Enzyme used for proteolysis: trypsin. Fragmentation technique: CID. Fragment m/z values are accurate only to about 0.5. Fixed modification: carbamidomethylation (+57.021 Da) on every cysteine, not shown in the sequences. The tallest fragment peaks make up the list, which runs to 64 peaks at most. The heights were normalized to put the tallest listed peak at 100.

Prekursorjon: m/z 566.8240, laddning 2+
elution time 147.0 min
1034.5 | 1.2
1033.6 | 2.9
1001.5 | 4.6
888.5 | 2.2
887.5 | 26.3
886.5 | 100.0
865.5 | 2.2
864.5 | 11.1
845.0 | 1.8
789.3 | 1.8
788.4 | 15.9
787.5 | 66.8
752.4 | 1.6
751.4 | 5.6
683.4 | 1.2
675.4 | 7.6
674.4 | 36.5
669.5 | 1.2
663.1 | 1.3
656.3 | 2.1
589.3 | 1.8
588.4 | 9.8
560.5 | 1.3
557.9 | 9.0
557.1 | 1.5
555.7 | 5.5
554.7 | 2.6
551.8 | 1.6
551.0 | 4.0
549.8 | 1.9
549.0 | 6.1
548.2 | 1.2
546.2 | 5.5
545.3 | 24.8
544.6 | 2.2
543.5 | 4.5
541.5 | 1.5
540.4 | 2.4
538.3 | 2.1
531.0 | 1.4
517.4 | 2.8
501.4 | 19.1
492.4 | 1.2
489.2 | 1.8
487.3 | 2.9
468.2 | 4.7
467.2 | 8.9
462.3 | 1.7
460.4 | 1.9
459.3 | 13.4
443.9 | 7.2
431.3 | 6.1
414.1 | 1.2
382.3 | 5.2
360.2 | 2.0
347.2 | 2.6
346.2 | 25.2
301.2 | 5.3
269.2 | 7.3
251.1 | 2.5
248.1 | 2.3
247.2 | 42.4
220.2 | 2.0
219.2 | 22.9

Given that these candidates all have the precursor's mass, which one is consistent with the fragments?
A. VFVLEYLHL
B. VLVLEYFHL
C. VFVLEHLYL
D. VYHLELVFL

The peptide is VFVLEYLHL (A).

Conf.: 99%
Peak assignments:
- 269.2: y2
- 382.3: y3
- 545.3: y4
- 674.4: y5
- 787.5: y6
- 886.5: y7
- 443.9: y7 2+
- 1033.6: y8
- 517.4: y8 2+
- 247.2: b2
- 346.2: b3
- 459.3: b4
- 588.4: b5
- 751.4: b6
- 864.5: b7
- 1001.5: b8
- 501.4: b8 2+
- 251.1: y2-H2O
- 656.3: y5-H2O
- 219.2: a2
- 431.3: a4
- 557.9: precursor-H2O 2+
- 460.4: b4 13C
- 546.2: y4 13C
- 589.3: b5 13C
- 675.4: y5 13C
- 752.4: b6 13C
- 788.4: y6 13C
- 865.5: b7 13C
- 887.5: y7 13C
- 1034.5: y8 13C